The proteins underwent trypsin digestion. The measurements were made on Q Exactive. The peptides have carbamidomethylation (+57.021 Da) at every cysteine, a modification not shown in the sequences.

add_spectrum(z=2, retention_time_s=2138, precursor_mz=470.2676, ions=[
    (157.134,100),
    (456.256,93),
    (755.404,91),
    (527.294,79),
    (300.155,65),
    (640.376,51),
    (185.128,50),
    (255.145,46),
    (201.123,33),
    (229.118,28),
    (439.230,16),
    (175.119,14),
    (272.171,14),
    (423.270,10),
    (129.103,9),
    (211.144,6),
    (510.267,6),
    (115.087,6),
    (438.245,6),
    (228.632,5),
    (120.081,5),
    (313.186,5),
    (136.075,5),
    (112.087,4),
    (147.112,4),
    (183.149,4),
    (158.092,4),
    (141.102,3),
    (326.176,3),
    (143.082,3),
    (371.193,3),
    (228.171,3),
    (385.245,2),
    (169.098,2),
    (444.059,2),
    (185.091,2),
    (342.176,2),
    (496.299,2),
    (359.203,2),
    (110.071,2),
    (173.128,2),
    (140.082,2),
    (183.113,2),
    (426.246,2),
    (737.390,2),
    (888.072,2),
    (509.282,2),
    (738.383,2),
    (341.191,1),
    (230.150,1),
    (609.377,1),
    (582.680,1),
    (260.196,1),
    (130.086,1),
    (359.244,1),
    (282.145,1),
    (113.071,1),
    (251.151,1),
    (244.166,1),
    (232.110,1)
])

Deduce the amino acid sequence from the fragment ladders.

Precursor m/z 470.2676, charge 2+, neutral mass 938.521 Da.

y ladder (C-terminus first), start = water + proton (19.018):
y1 175.119: +156.101 = R
y2 272.171: +97.052 = P
y3 359.203: +87.032 = S
y4 456.256: +97.053 = P
y5 527.294: +71.038 = A
y6 640.376: +113.082 = L/I
y7 755.404: +115.028 = D
Interval from the last y ion to the full peptide (MH+): 184.12 = possibly A + L/I (order not shown)

The b series is read from the N-terminus and starts from a proton (1.007):
b2 185.128: +184.121 = possibly A + L/I (order not shown)
b3 300.155: +115.027 = D

Partial sequence: [gap 184.121]DLAPSPR. L = Leu or Ile.

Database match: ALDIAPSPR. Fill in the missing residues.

Gap 184.121 -> AL (184.121)
Total: 938.519 Da calculated, 938.521 Da from the precursor.

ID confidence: 99%
Fragment matches:
m/z 157.13: a_2+
m/z 456.26: y_4+
m/z 755.40: y_7+
m/z 527.29: y_5+
m/z 300.16: b_3+
m/z 640.38: y_6+
m/z 185.13: b_2+
m/z 255.15: y_2-NH3+
m/z 201.12: internal LD-CO
m/z 229.12: internal LD
m/z 439.23: y_4-NH3+
m/z 175.12: y_1+
m/z 272.17: y_2+
m/z 510.27: y_5-NH3+
m/z 438.25: y_4-H2O+
m/z 228.63: y_4++
m/z 112.09: immonium R-NH3
m/z 158.09: y_1-NH3+
m/z 141.10: internal AP-CO
m/z 169.10: internal AP
m/z 185.09: internal PS
m/z 342.18: y_3-NH3+
m/z 359.20: y_3+
m/z 737.39: y_7-H2O+
m/z 509.28: y_5-H2O+
m/z 738.38: y_7-NH3+
m/z 341.19: y_3-H2O+
m/z 282.15: b_3-H2O+